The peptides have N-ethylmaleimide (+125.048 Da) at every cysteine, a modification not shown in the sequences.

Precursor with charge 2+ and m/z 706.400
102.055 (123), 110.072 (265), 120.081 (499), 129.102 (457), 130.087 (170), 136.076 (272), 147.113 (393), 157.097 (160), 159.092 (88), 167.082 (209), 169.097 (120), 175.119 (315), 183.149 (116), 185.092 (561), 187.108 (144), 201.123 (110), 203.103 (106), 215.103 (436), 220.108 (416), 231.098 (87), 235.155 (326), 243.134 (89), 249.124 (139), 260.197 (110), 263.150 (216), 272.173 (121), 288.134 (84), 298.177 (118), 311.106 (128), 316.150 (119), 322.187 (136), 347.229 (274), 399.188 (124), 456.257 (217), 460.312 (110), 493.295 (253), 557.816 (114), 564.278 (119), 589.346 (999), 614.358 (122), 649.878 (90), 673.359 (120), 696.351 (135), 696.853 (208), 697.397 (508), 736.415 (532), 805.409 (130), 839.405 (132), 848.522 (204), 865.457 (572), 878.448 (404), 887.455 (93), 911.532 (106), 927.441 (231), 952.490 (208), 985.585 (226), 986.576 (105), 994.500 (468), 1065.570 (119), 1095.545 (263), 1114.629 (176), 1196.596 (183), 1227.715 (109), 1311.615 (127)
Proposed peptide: [Acetyl]-AAIEHFQIISLK (likely)
Fragment matches: 185.092 [b2], 697.397 [parent-H2O++], 120.081 [imm F], 129.102 [y1-H2O], 147.113 [y1], 347.229 [y3], 110.072 [imm H], 493.295 [y8++], 985.585 [y8], 167.082 [b2-H2O], 952.490 [b8], 848.522 [y7], 1114.629 [y9], 130.087 [y1-NH3], 157.097 [a2], 839.405 [b7], 102.055 [imm E], 614.358 [y10++], 1065.570 [b9], 564.278 [b5], 298.177 [b3], 557.816 [y9++], 460.312 [y4], 260.197 [y2], 1227.715 [y10], 649.878 [y11++]

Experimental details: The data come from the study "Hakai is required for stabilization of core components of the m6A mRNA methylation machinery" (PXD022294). The biological material was derived from Drosophila melanogaster. The proteins underwent trypsin digestion. The spectra come from Q Exactive Plus, and fragmentation was by HCD.